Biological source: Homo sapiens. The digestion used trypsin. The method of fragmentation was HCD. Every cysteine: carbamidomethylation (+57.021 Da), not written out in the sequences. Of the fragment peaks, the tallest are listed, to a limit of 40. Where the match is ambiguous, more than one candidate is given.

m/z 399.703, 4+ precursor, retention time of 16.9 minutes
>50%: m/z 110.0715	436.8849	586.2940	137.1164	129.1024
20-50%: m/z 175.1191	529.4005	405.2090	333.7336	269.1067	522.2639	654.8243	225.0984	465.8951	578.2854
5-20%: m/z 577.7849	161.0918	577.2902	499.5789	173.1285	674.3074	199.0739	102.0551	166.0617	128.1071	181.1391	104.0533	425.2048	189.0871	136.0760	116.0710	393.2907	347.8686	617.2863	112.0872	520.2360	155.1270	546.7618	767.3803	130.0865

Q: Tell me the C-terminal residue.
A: R, that is, arginine.

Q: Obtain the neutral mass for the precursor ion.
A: In daltons, 1594.783, from (m/z − 1.00728) × 4.

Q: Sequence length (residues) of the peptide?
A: It has 14 residues.

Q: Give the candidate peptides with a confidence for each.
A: VTSHQNRVGPDTER, probability 99%

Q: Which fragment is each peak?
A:
102.0551 E immonium
110.0715 H immonium
112.0872 R-NH3 immonium
161.0918 int TS-CO
173.1285 a2
175.1191 y1
189.0871 int TS
225.0984 int SH
405.2090 y3
436.8849 y11 3+
465.8951 y12 3+
499.5789 y13 3+
520.2360 y4
522.2639 y9 2+
577.2902 y10-H2O 2+
577.7849 y10-NH3 2+
578.2854 y10-NH3 2+ isotope
586.2940 y10 2+
617.2863 y5
654.8243 y11 2+
674.3074 y6

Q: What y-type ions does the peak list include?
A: y1, y3, y4, y5, y6, y9, y10, y11, y12 and y13.

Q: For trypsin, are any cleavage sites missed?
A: Yes, 1: after R7.